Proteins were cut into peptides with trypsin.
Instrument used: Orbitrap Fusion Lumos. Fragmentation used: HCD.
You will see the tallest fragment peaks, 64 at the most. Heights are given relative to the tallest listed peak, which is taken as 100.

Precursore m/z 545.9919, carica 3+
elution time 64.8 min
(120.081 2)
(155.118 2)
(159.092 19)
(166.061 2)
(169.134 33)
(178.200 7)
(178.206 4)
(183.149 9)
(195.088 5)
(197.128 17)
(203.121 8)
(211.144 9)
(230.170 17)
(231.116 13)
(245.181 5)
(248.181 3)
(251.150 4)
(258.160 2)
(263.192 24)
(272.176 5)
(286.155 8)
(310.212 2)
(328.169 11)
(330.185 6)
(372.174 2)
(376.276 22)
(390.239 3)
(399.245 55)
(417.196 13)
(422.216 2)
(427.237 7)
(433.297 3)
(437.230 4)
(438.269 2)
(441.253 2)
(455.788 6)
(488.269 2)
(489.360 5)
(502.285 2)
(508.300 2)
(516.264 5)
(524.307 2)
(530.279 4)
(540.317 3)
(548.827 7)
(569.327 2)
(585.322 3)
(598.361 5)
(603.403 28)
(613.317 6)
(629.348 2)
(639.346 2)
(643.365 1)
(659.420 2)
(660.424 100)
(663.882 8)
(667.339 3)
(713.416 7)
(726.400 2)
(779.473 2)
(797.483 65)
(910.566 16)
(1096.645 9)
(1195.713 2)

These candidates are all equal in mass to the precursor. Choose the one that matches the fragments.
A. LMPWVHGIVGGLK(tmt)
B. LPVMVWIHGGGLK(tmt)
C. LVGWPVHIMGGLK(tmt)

Choice B (LPVMVWIHGGGLK(tmt)). Matches (b and y ions) = 4 for A, 20 for B and 4 for C.

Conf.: 99%
Labelled peaks: {"159.092": "W immonium", "169.134": "PV-CO internal", "183.149": "a2", "195.088": "HG internal", "197.128": "PV internal", "203.121": "VM-CO internal", "211.144": "b2", "230.170": "tag ion", "231.116": "VM internal", "245.181": "y2^2+", "251.150": "IH internal", "258.160": "VW-CO internal", "286.155": "VW internal", "310.212": "b3", "328.169": "PVM internal", "330.185": "VMV internal", "376.276": "y1", "399.245": "y6^2+", "417.196": "MVW internal", "427.237": "PVMV internal", "437.230": "WIH internal", "441.253": "b4", "455.788": "y7^2+", "489.360": "y2", "508.300": "y12^3+", "516.264": "VMVW internal", "530.279": "MVWI internal", "540.317": "b5", "548.827": "y8^2+", "598.361": "y9^2+", "603.403": "y4", "613.317": "PVMVW internal", "660.424": "y5", "663.882": "y10^2+", "713.416": "y11^2+", "726.400": "b6", "797.483": "y6", "910.566": "y7", "1096.645": "y8", "1195.713": "y9"}